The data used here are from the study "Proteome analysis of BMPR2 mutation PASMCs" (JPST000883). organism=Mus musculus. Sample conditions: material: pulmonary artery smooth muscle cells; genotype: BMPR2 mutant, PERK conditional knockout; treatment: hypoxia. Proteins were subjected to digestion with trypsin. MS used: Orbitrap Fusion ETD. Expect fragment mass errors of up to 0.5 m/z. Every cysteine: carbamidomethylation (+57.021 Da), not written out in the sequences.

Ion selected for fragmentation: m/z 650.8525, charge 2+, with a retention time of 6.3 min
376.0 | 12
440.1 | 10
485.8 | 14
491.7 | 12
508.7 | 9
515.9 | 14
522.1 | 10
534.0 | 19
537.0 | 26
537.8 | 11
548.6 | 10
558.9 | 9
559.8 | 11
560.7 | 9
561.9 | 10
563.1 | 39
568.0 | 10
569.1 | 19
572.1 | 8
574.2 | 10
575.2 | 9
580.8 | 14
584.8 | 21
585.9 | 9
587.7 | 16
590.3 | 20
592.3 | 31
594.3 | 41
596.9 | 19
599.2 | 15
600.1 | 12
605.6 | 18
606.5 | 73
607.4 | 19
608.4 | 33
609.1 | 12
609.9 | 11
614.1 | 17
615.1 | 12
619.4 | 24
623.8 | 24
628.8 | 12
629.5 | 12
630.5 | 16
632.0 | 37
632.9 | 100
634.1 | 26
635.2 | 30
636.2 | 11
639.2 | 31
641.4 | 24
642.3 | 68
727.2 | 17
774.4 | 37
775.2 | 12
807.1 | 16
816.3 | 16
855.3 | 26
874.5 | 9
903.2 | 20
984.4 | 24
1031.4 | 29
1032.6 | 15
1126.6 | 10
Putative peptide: LRKEAEQEAAR
Est. probability: 99%
Formula: C53H93N19O19
Error: +0.7 ppm
Intensity explained: 18%
Cleavages seen: 7 of 10
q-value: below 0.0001
Protein match: Plectin (Plec, Q9QXS1)
Protein positions: 2283-2293
Observed mass: 1299.690 Da
Order not fixed by the main ion series: A5-E6, A9-R11
Peak assignments:
y5: 574.2
y7: 774.4
y8: 903.2
y9: 1031.4
y10^2: 594.3
b6: 727.2
b7: 855.3
b8: 984.4
y7+i: 775.2
y9+i: 1032.6